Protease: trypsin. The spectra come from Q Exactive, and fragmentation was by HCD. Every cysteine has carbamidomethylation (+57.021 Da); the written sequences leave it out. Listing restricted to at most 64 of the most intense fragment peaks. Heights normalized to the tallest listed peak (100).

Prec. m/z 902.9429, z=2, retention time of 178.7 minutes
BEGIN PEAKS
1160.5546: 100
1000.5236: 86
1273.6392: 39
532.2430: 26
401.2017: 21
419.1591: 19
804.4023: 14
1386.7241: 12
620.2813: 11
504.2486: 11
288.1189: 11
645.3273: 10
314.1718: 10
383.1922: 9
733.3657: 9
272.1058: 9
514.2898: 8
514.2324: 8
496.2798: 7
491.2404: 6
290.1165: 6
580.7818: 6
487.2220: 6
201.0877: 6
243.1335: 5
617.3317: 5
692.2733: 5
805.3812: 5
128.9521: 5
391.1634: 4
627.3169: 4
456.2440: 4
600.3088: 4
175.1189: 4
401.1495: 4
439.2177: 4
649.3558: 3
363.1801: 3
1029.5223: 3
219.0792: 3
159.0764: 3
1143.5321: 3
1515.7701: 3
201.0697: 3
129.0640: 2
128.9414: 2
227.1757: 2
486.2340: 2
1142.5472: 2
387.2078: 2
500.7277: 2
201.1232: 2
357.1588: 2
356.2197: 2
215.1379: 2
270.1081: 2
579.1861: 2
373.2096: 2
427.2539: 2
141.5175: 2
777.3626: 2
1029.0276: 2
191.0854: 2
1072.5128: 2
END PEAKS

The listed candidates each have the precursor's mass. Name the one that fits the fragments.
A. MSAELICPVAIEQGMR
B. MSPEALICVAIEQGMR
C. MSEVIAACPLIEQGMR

Option A, MSAELICPVAIEQGMR. Count the b and y ions that match: 18 for A, 9 for B and 7 for C.

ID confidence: 0.98
Explained peaks:
159.0764 → SA internal
175.1189 → y1
191.0854 → a2
201.0697 → b2-H2O
201.0877 → AE internal
215.1379 → EL-CO internal
219.0792 → b2
227.1757 → LI internal
243.1335 → EL internal
270.1081 → SAE-H2O internal
272.1058 → b3-H2O
288.1189 → SAE internal
290.1165 → b3
314.1718 → AEL internal
356.2197 → ELI internal
357.1588 → CPV internal
363.1801 → y3
387.2078 → LIC internal
391.1634 → a4
401.1495 → b4-H2O
401.2017 → SAEL internal
419.1591 → b4
427.2539 → AELI internal
491.2404 → y4
504.2486 → a5
514.2324 → b5-H2O
532.2430 → b5
580.7818 → y10++
617.3317 → a6
620.2813 → y5
627.3169 → b6-H2O
645.3273 → b6
733.3657 → y6
804.4023 → y7
1000.5236 → y9
1072.5128 → b10
1142.5472 → y10-H2O
1143.5321 → y10-NH3
1160.5546 → y10
1273.6392 → y11
1386.7241 → y12
1515.7701 → y13